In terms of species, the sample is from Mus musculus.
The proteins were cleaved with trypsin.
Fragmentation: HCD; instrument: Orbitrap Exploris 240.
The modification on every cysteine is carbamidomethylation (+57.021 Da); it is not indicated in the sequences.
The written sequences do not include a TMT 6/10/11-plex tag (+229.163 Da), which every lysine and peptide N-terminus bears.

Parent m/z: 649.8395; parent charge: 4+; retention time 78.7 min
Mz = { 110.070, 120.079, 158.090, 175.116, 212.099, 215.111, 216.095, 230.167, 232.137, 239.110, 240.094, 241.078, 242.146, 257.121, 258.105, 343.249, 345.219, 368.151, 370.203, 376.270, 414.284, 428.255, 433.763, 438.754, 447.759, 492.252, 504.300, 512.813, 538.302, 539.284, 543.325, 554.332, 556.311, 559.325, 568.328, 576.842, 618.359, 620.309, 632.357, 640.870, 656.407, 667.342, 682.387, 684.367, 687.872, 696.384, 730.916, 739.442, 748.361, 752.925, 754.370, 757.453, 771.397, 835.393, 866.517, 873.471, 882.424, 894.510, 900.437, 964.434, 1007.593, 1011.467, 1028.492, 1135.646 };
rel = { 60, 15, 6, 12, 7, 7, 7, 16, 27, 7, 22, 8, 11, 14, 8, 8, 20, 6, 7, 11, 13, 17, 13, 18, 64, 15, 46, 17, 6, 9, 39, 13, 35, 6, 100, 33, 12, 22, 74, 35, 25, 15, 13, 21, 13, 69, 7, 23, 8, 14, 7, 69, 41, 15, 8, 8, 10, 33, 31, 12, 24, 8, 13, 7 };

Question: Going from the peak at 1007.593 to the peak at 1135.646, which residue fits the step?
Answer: Measured gap 128.053 versus residue mass 128.059: a match to glutamine (Q).

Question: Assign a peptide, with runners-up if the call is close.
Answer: IAEITHLQQQLQESQQM[+15.9949]LGR
Confidence in the match: 0.99

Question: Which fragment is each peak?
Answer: 110.070 imm. H | 158.090 y1-NH3 | 175.116 y1 | 215.111 y2-NH3 | 216.095 internal SQ | 230.167 tag ion | 232.137 y2 | 239.110 internal TH | 240.094 internal QE-H2O | 242.146 internal LQ | 257.121 internal QQ | 258.105 internal QE | 343.249 b1 | 345.219 y3 | 370.203 internal LQQ | 414.284 b2 | 428.255 y4-CH4SO | 438.754 b6-H2O^2 | 447.759 b6^2 | 492.252 y4 | 504.300 b7^2 | 543.325 b3 | 556.311 y5-CH4SO | 559.325 b8-H2O^2 | 568.328 b8^2 | 620.309 y5 | 632.357 b9^2 | 656.407 b4 | 684.367 y6-CH4SO | 687.872 b10-NH3^2 | 696.384 b10^2 | 739.442 b5-H2O | 748.361 y6 | 752.925 b11^2 | 757.453 b5 | 771.397 y7-CH4SO | 835.393 y7 | 866.517 a6 | 894.510 b6 | 900.437 y8-CH4SO | 964.434 y8 | 1007.593 b7 | 1028.492 y9-CH4SO | 1135.646 b8

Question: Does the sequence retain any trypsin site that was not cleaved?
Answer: Count: 0.